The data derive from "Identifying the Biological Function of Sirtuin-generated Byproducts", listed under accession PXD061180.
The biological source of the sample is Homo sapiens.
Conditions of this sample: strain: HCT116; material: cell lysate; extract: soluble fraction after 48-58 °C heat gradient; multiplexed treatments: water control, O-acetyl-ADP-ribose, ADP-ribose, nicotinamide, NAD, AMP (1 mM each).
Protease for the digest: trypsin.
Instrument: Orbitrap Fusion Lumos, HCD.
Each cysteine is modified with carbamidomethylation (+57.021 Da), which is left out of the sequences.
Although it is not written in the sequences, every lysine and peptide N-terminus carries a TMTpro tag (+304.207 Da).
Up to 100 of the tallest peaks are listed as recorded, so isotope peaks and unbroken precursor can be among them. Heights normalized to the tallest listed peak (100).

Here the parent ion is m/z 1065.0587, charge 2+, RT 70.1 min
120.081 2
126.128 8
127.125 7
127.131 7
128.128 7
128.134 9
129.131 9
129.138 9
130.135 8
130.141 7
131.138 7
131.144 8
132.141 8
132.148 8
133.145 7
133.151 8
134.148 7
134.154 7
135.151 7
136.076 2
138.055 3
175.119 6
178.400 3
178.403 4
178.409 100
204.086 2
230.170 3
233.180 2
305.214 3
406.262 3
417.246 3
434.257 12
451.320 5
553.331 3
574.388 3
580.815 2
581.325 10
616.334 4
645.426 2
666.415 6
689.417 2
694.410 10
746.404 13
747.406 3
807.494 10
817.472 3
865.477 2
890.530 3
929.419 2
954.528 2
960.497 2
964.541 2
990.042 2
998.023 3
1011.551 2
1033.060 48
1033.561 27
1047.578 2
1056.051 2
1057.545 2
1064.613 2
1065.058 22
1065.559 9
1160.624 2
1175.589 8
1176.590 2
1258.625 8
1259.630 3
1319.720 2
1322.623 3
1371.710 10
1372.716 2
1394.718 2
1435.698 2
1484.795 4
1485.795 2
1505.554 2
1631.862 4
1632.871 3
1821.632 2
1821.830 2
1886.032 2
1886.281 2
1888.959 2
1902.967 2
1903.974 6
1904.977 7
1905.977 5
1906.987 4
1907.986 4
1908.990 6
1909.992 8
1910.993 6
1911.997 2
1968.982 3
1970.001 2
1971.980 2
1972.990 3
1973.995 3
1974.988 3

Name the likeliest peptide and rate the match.
EFILM(ox)GGTVDTVELER
Certainty: high

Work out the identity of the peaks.
| m/z | ion |
|---|---|
| 120.08 | immonium F |
| 126.13 | reporter |
| 127.13 | reporter |
| 127.13 | reporter |
| 128.13 | reporter |
| 128.13 | reporter |
| 129.13 | reporter |
| 129.14 | reporter |
| 130.14 | reporter |
| 130.14 | reporter |
| 131.14 | reporter |
| 131.14 | reporter |
| 132.14 | reporter |
| 132.15 | reporter |
| 133.15 | reporter |
| 133.15 | reporter |
| 134.15 | reporter |
| 134.15 | reporter |
| 135.15 | reporter |
| 175.12 | y1 |
| 305.21 | tag ion |
| 406.26 | a1 |
| 417.25 | y3 |
| 434.26 | b1 |
| 553.33 | a2 |
| 581.33 | b2 |
| 666.42 | a3 |
| 694.41 | b3 |
| 746.40 | y6 |
| 747.41 | y6 M+1 |
| 807.49 | b4 |
| 890.53 | b5-64 |
| 954.53 | b5 |
| 960.50 | y8 |
| 1011.55 | b6 |
| 1033.06 | precursor-64^2 |
| 1033.56 | precursor-64^2 M+1 |
| 1056.05 | precursor-18^2 |
| 1065.06 | precursor^2 |
| 1065.56 | precursor^2 M+1 |
| 1175.59 | y11 |
| 1176.59 | y11 M+1 |
| 1258.63 | y12-64 |
| 1259.63 | y12-64 M+1 |
| 1319.72 | b10-64 |
| 1322.62 | y12 |
| 1371.71 | y13-64 |
| 1372.72 | y13-64 M+1 |
| 1435.70 | y13 |
| 1484.80 | y14-64 |
| 1485.80 | y14-64 M+1 |
| 1631.86 | y15-64 |
| 1632.87 | y15-64 M+1 |

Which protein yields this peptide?
Mitochondrial-processing peptidase subunit alpha (PMPCA, Q10713), residues 411 to 426.